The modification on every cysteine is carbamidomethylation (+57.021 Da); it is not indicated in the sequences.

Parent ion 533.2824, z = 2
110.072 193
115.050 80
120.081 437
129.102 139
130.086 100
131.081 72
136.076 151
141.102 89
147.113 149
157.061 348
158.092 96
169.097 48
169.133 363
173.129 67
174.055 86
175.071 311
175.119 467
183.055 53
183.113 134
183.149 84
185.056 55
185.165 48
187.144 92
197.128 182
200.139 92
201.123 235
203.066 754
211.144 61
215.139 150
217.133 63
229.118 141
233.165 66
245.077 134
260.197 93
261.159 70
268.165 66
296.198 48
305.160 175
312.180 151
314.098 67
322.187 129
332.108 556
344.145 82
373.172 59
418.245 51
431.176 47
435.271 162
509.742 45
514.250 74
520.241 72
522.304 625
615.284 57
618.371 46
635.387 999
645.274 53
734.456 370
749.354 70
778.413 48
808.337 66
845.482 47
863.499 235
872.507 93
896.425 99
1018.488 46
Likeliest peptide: SDEVLSLFR, 0.99
Formula: C47H76N12O16
Theoretical neutral mass: 1064.5502 Da
Precursor error: +0.0 ppm
Intensity explained: 63%
Backbone bonds with an ion: 7 of 8
Residues the ladder does not order: S1-D2
Annotated peaks:
120.08 → imm(F)
158.09 → y1-NH3
173.13 → internal LS-CO
175.07 → a2
175.12 → y1
183.11 → internal LS-H2O
185.06 → b2-H2O
201.12 → internal LS
203.07 → b2
229.12 → internal EV
233.17 → internal LF-CO
245.08 → internal DE
261.16 → internal LF
305.16 → y2-NH3
314.10 → b3-H2O
322.19 → y2
332.11 → b3
344.15 → internal DEV
418.25 → y3-NH3
431.18 → b4
435.27 → y3
522.30 → y4
635.39 → y5
734.46 → y6
845.48 → y7-H2O
863.50 → y7

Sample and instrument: Species listed for the study: Spodoptera frugiperda and Trichoplusia ni. Sample conditions: strain: Sf21; material: cells; extract: tryptic peptides, high pH reversed-phase prefractionated; method: MaxQuant Andromeda peak list, HCD FTMS. The digestion used trypsin. Note that fragments of known charge are reported as if singly charged.